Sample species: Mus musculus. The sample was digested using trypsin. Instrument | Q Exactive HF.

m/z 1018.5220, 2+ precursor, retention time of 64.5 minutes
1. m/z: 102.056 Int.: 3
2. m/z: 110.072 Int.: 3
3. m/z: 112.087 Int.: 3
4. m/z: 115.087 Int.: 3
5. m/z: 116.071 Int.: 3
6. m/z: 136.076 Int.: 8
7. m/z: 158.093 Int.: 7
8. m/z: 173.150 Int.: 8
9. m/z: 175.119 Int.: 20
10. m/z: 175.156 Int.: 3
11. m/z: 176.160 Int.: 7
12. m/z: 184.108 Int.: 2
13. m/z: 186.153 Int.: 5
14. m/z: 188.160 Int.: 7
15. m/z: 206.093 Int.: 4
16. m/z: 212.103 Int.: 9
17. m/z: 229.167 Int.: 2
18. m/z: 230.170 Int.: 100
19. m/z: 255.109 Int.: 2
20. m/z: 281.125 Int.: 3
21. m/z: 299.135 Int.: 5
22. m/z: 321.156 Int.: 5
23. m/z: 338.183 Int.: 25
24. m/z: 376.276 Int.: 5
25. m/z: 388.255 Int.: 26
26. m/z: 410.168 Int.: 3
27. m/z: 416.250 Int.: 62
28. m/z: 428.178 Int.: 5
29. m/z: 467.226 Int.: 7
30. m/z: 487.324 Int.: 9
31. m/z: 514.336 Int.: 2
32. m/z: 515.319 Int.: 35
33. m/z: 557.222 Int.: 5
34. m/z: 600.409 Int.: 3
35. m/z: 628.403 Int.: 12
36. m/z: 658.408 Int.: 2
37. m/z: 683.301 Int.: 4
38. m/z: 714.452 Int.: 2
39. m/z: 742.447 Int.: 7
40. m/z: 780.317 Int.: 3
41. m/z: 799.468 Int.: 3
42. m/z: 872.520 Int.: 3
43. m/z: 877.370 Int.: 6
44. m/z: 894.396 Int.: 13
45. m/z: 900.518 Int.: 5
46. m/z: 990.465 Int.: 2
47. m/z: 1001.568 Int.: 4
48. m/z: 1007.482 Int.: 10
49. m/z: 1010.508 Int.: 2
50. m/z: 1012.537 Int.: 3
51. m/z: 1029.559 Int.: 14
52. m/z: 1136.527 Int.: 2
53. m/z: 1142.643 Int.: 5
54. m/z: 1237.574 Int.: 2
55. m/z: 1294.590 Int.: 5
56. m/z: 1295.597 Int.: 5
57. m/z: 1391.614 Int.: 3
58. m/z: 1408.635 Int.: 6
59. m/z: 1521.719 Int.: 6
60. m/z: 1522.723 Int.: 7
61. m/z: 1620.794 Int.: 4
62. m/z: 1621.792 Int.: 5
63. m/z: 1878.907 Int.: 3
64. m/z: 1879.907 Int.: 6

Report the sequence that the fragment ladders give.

Precursor m/z = 1018.5220, charge = 2+, neutral mass = 2035.029 Da.

y ladder, read from the C-terminal end, beginning with water plus a proton (19.018):
y1 175.119: +156.101 = R
y2 338.183: +163.064 = Y
y3 467.226: +129.043 = E
y5 683.301: +216.075 = tentatively D + T, or E + S, order unknown
y7 894.396: +211.095 = tentatively N + P, order unknown
y8 1007.482: +113.086 = L/I
y9 1136.527: +129.045 = E
y10 1237.574: +101.047 = T
y11 1294.590: +57.016 = G
y12 1408.635: +114.045 = N
y13 1521.719: +113.084 = L/I
y14 1620.794: +99.075 = V
What is left from the last y ion to MH+: 415.24 = W with the terminal +229.16

b series, read from the N-terminus, starting from a proton (1.007):
b1 416.250: +415.243 = W with the terminal +229.16
b2 515.319: +99.069 = V
b3 628.403: +113.084 = L/I
b4 742.447: +114.044 = N
b5 799.468: +57.021 = G
b6 900.518: +101.050 = T
b7 1029.559: +129.041 = E
b8 1142.643: +113.084 = L/I

Putting the steps together: (tmt)-WVLNGTEL(211.095 Da)(216.075 Da)EYR. This is not a full sequence. L = Leu or Ile.

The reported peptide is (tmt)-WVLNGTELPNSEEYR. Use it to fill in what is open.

PN accounts for the 211.095 gap (calc. 211.096).
SE accounts for the 216.075 gap (calc. 216.075).
Its calculated mass is 2035.021 Da, and the precursor gives 2035.029.

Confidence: very strong, 99%
Peak identities: 102.056 -> E immonium, 112.087 -> R-NH3 immonium, 136.076 -> Y immonium, 158.093 -> y1-NH3, 175.119 -> y1, 184.108 -> internal PN-CO, 212.103 -> internal PN, 230.170 -> cleaved tag, 281.125 -> internal PNS-H2O, 299.135 -> internal PNS, 321.156 -> y2-NH3, 338.183 -> y2, 388.255 -> a1, 416.250 -> b1, 428.178 -> internal PNSE, 467.226 -> y3, 487.324 -> a2, 515.319 -> b2, 557.222 -> internal PNSEE, 600.409 -> a3, 628.403 -> b3, 683.301 -> y5, 714.452 -> a4, 742.447 -> b4, 780.317 -> y6-NH3, 799.468 -> b5, 872.520 -> a6, 877.370 -> y7-NH3, 894.396 -> y7, 900.518 -> b6, 1001.568 -> a7, 1007.482 -> y8, 1012.537 -> b7-NH3, 1029.559 -> b7, 1136.527 -> y9, 1142.643 -> b8, 1237.574 -> y10, 1294.590 -> y11, 1295.597 -> y11 isotope, 1391.614 -> y12-NH3, 1408.635 -> y12, 1521.719 -> y13, 1522.723 -> y13 isotope, 1620.794 -> y14, 1621.792 -> y14 isotope